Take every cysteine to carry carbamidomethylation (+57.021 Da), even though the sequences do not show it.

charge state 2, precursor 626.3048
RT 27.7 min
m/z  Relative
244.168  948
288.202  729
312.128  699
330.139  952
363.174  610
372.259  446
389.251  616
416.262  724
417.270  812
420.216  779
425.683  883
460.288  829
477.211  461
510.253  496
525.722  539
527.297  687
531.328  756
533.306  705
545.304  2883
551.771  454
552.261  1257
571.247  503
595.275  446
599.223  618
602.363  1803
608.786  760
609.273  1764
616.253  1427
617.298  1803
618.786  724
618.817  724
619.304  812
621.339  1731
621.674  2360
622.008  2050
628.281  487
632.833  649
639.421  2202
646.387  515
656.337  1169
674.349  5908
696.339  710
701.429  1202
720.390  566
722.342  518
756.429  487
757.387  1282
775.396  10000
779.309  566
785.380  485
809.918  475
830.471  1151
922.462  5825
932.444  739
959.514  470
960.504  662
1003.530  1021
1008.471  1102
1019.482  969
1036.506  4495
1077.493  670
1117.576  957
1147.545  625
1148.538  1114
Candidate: NTNFTEEQIR
Estimated confidence: 99%
PTMs: none
Chemical formula: C52H82N16O20
Calculated monoisotopic mass: 1250.5891 Da
Cleavages seen: 8 of 9
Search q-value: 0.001
Measured neutral mass: 1250.595 Da
Peptide ends: one end was not made by the enzyme
Residues whose order the peaks leave open: N1-T2
Fragment annotation:
  288.202 y2
  416.262 y3
  545.304 y4
  674.349 y5
  775.396 y6
  922.462 y7
  1036.506 y8
  330.139 b3
  477.211 b4
  1077.493 b9
  527.297 y4-18
  656.337 y5-18
  757.387 y6-18
  1019.482 y8-17
  312.128 b3-18
  617.298 precursor-18^2+

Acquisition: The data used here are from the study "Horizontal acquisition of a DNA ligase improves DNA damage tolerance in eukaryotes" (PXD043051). Organism: Adineta vaga. Sample details: material: whole animal soluble protein extract. Enzyme: trypsin. The data come from timsTOF Pro.